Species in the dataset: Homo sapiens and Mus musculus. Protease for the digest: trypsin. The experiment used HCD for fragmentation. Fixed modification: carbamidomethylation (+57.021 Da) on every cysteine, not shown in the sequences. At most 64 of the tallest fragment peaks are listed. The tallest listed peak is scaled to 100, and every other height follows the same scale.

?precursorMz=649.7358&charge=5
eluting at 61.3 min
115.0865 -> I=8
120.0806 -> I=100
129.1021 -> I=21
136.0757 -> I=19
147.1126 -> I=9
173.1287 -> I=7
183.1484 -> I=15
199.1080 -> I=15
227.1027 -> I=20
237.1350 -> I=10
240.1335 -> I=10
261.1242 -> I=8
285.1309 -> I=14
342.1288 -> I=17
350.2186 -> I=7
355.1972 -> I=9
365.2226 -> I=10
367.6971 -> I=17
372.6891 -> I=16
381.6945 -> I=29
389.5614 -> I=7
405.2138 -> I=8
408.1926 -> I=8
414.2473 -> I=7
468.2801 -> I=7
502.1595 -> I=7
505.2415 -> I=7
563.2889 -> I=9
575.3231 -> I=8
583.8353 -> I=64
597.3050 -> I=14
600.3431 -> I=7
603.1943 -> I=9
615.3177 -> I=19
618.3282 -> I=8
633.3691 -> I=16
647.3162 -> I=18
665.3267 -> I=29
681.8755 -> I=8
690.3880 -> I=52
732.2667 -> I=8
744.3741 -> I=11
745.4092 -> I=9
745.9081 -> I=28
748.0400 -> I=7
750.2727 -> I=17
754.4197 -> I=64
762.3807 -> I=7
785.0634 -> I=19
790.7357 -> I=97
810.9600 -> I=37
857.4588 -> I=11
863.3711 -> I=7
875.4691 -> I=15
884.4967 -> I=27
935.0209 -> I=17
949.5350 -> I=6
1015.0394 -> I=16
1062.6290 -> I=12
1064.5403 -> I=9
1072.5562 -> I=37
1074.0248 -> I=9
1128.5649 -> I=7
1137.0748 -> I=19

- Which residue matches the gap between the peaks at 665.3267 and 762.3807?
  The peaks are 97.0540 apart, matching proline (P) with residue mass 97.0528.

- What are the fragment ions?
  y1 +K (147.1126), y7(2+) (414.2473), y10(2+) +PLE (583.8353), y10(3+) (389.5614), y11(2+) +V (633.3691), y12(2+) +N (690.3880), y13(2+) +Q (754.4197), y14(2+) +I (810.9600), y15(2+) +F (884.4967), y16(2+) +T (935.0209), y17(2+) +C (1015.0394), y18(2+) +D (1072.5562), y19(2+) +E (1137.0748), y20(3+) +P (790.7357), b3 +EKP (355.1972), b5 +YF (665.3267), b6 +P (762.3807), b6(2+) (381.6945), b7 +I (875.4691), y1-18 (129.1021), y10-17(2+) (575.3231), y12-17(2+) (681.8755), y13-18(2+) (745.4092), y13-17(2+) (745.9081), y19-17(2+) (1128.5649), b2-18 (240.1335), b5-18 (647.3162), b6-18 (744.3741), b6-18(2+) (372.6891), b7-18 (857.4588), internal PE-28 (199.1080), internal PE (227.1027), internal PY (261.1242), internal PED (342.1288), internal PYF (408.1926), internal PEDC (502.1595), internal PYFP (505.2415), internal PYFPI (618.3282), internal PEDCTF (750.2727), Imm-F (120.0806), Imm-Y (136.0757)

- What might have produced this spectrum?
  EKPYFPIPEDCTFIQNVPLEDRVRGPK, probability 99%

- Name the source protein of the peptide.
  Heterogeneous nuclear ribonucleoprotein U (Hnrnpu, Q8VEK3, Mus musculus), residues 439 to 465.

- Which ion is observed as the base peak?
  What appears at m/z 120.0806 is Imm-F, namely the immonium ion of phenylalanine.